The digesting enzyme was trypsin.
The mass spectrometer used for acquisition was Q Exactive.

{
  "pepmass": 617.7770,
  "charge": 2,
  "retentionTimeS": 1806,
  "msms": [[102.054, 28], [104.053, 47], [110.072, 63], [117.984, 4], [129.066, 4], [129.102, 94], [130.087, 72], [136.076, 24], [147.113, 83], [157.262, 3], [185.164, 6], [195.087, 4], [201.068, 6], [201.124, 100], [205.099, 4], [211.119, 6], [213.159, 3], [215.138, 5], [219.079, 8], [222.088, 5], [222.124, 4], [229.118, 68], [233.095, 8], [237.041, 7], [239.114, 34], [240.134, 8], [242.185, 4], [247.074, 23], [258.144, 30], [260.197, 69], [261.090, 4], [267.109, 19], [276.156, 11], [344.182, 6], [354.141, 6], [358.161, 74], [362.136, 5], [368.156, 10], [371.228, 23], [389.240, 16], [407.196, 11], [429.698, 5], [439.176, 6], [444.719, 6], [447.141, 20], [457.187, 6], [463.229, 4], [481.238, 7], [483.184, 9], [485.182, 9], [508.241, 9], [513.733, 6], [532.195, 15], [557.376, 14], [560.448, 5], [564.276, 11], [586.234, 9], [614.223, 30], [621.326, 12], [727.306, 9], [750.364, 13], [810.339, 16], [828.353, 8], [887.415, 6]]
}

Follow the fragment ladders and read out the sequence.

The precursor at m/z 617.7770 with charge 2+ has a neutral mass of 1233.539 Da.

y ladder as read from the C-terminus, with water plus a proton (19.018) as the base:
y1 147.113: +128.095 = K
y2 276.156: +129.043 = E
y3 407.196: +131.040 = M
y4 508.241: +101.045 = T
y5 621.326: +113.085 = L/I
y6 750.364: +129.038 = E
Mass difference, last y ion to MH+: 484.18 = a gap that this step does not resolve

b series, read from the N-terminus, starting from a proton (1.007):
b2 247.074: +246.067 = a gap that fits D + M (order open)
b4 485.182: +238.108 = a gap that fits H + T (order open)
b5 614.223: +129.041 = E
b6 727.306: +113.083 = L/I
b7 828.353: +101.047 = T
From the final b ion to the whole peptide (MH+ minus water): 388.18 = a gap that this step does not resolve

The steps fix [gap 246.067][gap 238.108]ELTMEK, where a mass stands for residues that they leave open. Mass does not tell L from I, so L stands for either.

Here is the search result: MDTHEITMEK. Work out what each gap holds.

246.067 Da is MD, whose residues add up to 246.067.
238.108 Da is TH, whose residues add up to 238.107.
Total: 1233.537 Da calculated, 1233.539 Da from the precursor.

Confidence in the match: 99%
Peak labels:
m/z 102.05: E immonium
m/z 104.05: M immonium
m/z 110.07: H immonium
m/z 129.10: y_1-H2O
m/z 130.09: y_1-NH3
m/z 147.11: y_1
m/z 219.08: a_2
m/z 247.07: b_2
m/z 258.14: y_2-H2O
m/z 276.16: y_2
m/z 344.18: int. EIT
m/z 354.14: int. DTH
m/z 362.14: int. TME
m/z 368.16: int. THE
m/z 407.20: y_3
m/z 457.19: a_4
m/z 481.24: int. THEI
m/z 483.18: int. DTHE
m/z 485.18: b_4
m/z 508.24: y_4
m/z 614.22: b_5
m/z 621.33: y_5
m/z 727.31: b_6
m/z 750.36: y_6
m/z 810.34: b_7-H2O
m/z 828.35: b_7